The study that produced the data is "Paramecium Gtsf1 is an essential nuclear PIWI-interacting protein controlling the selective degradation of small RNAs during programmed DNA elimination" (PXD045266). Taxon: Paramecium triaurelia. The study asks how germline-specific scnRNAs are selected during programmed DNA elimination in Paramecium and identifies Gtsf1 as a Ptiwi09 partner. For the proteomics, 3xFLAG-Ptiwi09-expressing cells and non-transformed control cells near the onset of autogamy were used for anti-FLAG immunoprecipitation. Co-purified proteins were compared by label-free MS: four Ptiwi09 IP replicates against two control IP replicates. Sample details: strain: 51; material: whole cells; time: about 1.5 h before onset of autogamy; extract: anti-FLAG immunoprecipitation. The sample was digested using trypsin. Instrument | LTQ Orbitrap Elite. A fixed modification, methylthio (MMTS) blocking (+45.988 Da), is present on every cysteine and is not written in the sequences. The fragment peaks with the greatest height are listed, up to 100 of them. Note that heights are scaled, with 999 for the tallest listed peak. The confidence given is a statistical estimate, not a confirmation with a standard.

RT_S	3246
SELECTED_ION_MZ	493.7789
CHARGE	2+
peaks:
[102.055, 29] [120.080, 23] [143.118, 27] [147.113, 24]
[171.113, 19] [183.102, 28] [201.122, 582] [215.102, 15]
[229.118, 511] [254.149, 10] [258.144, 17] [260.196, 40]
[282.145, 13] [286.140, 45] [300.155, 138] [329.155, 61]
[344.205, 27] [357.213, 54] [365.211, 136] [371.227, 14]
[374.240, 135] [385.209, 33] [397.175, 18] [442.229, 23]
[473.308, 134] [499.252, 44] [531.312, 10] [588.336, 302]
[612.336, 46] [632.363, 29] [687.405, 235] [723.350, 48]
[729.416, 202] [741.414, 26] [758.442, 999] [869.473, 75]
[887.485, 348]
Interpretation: VEAVDVNLK (almost certain, 99%)
PTMs: none
Precursor mass error: -1.2 ppm
Explained intensity: 85%
Bond coverage: 8 of 8
Fragment annotation:
imm. E	102.055
internal-AV-CO	143.118
y1	147.113
internal-AV	171.113
a2	201.122
internal-VD	215.102
b2	229.118
y2	260.196
b3-H2O	282.145
internal-AVD	286.140
b3	300.155
y6^2	344.205
y3-NH3	357.213
y3	374.240
internal-AVDV	385.209
internal-DVNL	442.229
y4	473.308
y5	588.336
y6	687.405
y7-NH3	741.414
y7	758.442
y8-H2O	869.473
y8	887.485